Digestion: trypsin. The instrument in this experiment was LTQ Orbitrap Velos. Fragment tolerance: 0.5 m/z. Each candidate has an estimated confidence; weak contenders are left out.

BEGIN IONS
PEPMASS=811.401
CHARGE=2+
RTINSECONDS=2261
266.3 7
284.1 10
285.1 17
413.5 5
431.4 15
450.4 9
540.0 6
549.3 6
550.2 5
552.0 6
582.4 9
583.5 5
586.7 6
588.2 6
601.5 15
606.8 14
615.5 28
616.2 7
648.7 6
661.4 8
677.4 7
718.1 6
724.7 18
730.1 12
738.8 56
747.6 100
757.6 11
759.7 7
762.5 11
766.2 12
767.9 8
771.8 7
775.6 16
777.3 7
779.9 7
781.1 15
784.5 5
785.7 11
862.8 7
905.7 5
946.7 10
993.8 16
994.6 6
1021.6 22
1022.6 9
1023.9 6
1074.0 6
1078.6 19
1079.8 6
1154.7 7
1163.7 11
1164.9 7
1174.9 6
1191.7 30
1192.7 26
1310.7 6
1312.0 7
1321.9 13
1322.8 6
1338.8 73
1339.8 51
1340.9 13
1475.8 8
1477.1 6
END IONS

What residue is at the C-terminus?
Lysine, symbol K.

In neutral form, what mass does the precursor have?
A neutral mass of 1620.787 Da follows from (m/z − 1.00728) × 2.

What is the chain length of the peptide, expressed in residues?
13 residues long.

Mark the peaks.
- y2-H2O, 266.3
- y3-H2O, 413.5
- y3, 431.4
- b4, 549.3
- y5, 601.5
- y10++, 615.5
- b12++, 738.8
- b6, 762.5
- b8, 1021.6
- b8 isotope, 1022.6
- b9, 1078.6
- b9 isotope, 1079.8
- a10, 1163.7
- b10, 1191.7
- b10 isotope, 1192.7
- a11, 1310.7
- b11, 1338.8
- b11 isotope, 1339.8
- b12, 1475.8

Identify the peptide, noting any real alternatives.
1. NYDRVNC[Carbamidomethyl]VGLFHK [firm]

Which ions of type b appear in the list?
b4, b6, b8, b9, b10, b11 and b12.